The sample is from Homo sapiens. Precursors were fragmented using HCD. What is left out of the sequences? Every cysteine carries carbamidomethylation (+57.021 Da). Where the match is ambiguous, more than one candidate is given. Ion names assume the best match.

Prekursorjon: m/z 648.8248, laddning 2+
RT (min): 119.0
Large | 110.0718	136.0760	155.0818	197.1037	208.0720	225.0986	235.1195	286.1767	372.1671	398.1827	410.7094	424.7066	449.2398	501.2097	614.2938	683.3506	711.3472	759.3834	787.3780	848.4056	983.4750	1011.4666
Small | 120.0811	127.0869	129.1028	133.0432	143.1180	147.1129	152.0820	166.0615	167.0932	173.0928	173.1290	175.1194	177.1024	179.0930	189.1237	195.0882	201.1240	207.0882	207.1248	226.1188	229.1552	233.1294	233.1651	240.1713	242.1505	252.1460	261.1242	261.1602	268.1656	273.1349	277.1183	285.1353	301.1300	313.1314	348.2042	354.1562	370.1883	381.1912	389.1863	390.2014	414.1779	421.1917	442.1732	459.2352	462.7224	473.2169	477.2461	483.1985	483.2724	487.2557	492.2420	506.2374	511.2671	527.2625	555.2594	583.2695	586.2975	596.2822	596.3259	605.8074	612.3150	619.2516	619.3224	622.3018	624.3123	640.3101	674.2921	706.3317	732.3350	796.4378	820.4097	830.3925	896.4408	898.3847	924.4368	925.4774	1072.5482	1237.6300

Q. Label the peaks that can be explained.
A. 189.1237 (y2), 286.1767 (y3), 449.2398 (y4), 586.2975 (y5), 683.3506 (y6), 796.4378 (y7), 925.4774 (y8), 1072.5482 (y9), 225.0986 (b2), 372.1671 (b3), 501.2097 (b4), 614.2938 (b5), 711.3472 (b6), 848.4056 (b7), 424.7066 (b7^2), 1011.4666 (b8), 506.2374 (b8^2), 583.2695 (b10^2), 268.1656 (y3-H2O), 207.0882 (b2-H2O), 354.1562 (b3-H2O), 483.1985 (b4-H2O), 596.2822 (b5-H2O), 830.3925 (b7-H2O), 197.1037 (a2), 473.2169 (a4), 820.4097 (a7), 983.4750 (a8), 640.3101 (precursor-NH3^2), 127.0869 (int PG-CO), 155.0818 (int PG), 207.1248 (int PH-CO), 233.1294 (int YP-CO), 235.1195 (int PH), 261.1242 (int YP), 273.1349 (int HY-CO), 277.1183 (int FE), 285.1353 (int HF), 301.1300 (int HY), 348.2042 (int LPH), 390.2014 (int FEL), 398.1827 (int PHY), 414.1779 (int HFE), 477.2461 (int ELPH), 487.2557 (int FELP), 511.2671 (int LPHY), 527.2625 (int HFEL), 110.0718 (immonium H), 120.0811 (immonium F), 136.0760 (immonium Y)

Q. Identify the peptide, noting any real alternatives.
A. SHFELPHYPGL
Match probability: 0.99
Alternative assignments: none